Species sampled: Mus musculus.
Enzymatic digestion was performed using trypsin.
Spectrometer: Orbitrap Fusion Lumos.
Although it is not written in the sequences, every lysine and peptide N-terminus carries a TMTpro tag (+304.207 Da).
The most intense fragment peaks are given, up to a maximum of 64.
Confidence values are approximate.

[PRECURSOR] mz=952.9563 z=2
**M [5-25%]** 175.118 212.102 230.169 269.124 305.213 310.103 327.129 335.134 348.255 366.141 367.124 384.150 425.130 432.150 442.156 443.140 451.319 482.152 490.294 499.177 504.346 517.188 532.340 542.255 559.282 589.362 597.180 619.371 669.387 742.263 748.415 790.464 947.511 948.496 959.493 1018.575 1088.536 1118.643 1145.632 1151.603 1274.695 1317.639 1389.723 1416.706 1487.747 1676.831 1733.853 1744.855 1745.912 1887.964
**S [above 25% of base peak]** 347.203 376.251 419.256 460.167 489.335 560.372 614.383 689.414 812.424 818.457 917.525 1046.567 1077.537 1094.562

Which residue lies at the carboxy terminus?
Aspartate (D)

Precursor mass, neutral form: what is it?
The expression (m/z − 1.00728) × 2 evaluates to 1903.898 Da.

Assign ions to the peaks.
| m/z | ion |
|---|---|
| 460.17 | y4 |
| 517.19 | y5 +G |
| 376.25 | b1 +A |
| 489.34 | b2 +L |
| 560.37 | b3 +A |
| 689.41 | b4 +E |
| 818.46 | b5 +E |
| 917.53 | b6 +V |
| 1046.57 | b7 +E |
| 1145.63 | b8 +V |
| 442.16 | y4-H2O |
| 443.14 | y4-NH3 |
| 499.18 | y5-H2O |
| 742.26 | y7-H2O |
| 348.26 | a1 |
| 790.46 | a5 |
| 1018.58 | a7 |
| 269.12 | internal GPN |
| 327.13 | internal PND |
| 384.15 | internal DGPN |
| 305.21 | whole tag |

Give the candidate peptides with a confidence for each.
  ALAEEVEVQDGPNDD - 99%

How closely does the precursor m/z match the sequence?
Theory gives m/z 952.9559; the error is then +0.5 ppm.

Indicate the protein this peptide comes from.
Cytochrome c1, heme protein, mitochondrial (Cyc1, Q9D0M3), residues 147 to 161.